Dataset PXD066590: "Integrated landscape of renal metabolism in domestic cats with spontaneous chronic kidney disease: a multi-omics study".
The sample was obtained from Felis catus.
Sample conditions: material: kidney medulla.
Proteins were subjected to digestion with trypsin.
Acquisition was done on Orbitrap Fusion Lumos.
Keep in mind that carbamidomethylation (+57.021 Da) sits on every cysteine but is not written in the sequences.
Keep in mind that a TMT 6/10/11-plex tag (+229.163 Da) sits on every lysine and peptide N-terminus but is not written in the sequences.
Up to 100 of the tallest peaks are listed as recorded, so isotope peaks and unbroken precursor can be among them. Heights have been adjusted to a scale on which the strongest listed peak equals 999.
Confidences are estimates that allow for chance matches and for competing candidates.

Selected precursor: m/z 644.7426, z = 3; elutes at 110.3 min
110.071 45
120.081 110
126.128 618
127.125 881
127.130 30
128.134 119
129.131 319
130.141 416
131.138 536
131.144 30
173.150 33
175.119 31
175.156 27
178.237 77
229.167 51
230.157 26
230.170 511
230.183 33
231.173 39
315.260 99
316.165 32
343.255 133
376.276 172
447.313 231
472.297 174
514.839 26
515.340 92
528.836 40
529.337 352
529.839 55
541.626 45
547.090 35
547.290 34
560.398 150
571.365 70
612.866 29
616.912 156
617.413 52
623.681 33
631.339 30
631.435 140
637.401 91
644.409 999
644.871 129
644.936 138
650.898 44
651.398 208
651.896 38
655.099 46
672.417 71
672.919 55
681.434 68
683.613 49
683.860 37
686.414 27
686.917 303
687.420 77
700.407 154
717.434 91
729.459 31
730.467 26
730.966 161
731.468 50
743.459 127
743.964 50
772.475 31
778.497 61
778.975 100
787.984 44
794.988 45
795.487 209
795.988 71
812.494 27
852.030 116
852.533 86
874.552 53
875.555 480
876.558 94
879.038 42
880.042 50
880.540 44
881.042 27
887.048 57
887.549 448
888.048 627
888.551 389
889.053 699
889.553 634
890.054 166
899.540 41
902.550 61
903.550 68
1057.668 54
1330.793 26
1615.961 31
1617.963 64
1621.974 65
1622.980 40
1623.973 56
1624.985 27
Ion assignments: imm. F (120.081); reporter (126.128); reporter (127.125); reporter (127.130); reporter (128.134); reporter (129.131); reporter (130.141); reporter (131.138); reporter (131.144); tag ion (230.170); tag ion+i (231.173); a1 (315.260); internal-PFA (316.165); b1 (343.255); y1 (376.276); y2 (447.313); b2 (472.297); b5^2 (529.337); b5^2+i (529.839); y3 (560.398); b3 (571.365); y7^2 (616.912); y7^2+i (617.413); y4 (631.435); b7^2 (651.398); b7^2+i (651.896); a4 (672.417); y8^2 (681.434); b8^2 (686.917); b8^2+i (687.420); b4 (700.407); y9^2 (730.966); y9^2+i (731.468); b9^2 (743.459); b9^2+i (743.964); y5 (778.497); b10^2 (778.975); y10^2 (795.487); y10^2+i (795.988); y6 (875.555); y6+i (876.558); b5 (1057.668)
Call: IEVEKPFAIAK - near certain
Modified residues: only the fixed ones; Formula: C83[13C]12H157N16[15N]3O22; Theoretical neutral mass: 1931.2064 Da; Precursor error: -0.2 ppm; Matched intensity: 54%; Cleavages seen: 10 of 10; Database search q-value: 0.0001; Protein: Peptidyl-prolyl cis-trans isomerase (PPIB, G3XEW6); Residues: 205-215; Measured neutral mass: 1931.206 Da; Order taken from the database: none